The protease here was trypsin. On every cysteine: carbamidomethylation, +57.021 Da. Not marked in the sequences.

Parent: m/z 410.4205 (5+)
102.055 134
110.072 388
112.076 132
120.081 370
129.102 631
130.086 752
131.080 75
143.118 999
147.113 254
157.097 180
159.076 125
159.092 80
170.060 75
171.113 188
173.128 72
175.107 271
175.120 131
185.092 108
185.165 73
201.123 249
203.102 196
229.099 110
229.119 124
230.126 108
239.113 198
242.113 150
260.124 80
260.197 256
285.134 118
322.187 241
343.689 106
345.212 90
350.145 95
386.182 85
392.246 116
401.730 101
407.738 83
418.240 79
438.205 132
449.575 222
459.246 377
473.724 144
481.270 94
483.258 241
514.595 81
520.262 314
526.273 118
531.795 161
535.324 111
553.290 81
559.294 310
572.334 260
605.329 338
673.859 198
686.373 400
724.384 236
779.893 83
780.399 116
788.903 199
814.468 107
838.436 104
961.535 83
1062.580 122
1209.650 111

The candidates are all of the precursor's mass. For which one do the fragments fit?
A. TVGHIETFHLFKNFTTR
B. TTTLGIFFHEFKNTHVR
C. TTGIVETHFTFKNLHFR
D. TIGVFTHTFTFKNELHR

Answer: C
Matched ions (b and y): 2 for A, 2 for B, 25 for C and 2 for D.

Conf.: 0.99
Fragment ions:
y1	175.120
y2	322.187
y3	459.246
y3²⁺	230.126
y4	572.334
y5	686.373
y5²⁺	343.689
y6	814.468
y6²⁺	407.738
y7	961.535
y7²⁺	481.270
y8	1062.580
y8²⁺	531.795
y9	1209.650
y9²⁺	605.329
y10²⁺	673.859
y10³⁺	449.575
y11²⁺	724.384
y11³⁺	483.258
y12²⁺	788.903
y12³⁺	526.273
y13²⁺	838.436
y13³⁺	559.294
b2	203.102
b3	260.124
y12-H2O²⁺	779.893
b2-H2O	185.092
b3-H2O	242.113
a2	175.107
internal TG-CO	131.080
internal GI-CO	143.118
internal TG	159.076
internal GI	171.113
internal VE-CO	201.123
internal VE	229.119
internal TH	239.113
internal HF	285.134
internal THF	386.182
E immonium	102.055
H immonium	110.072
F immonium	120.081
y12-H2O²⁺ 13C	780.399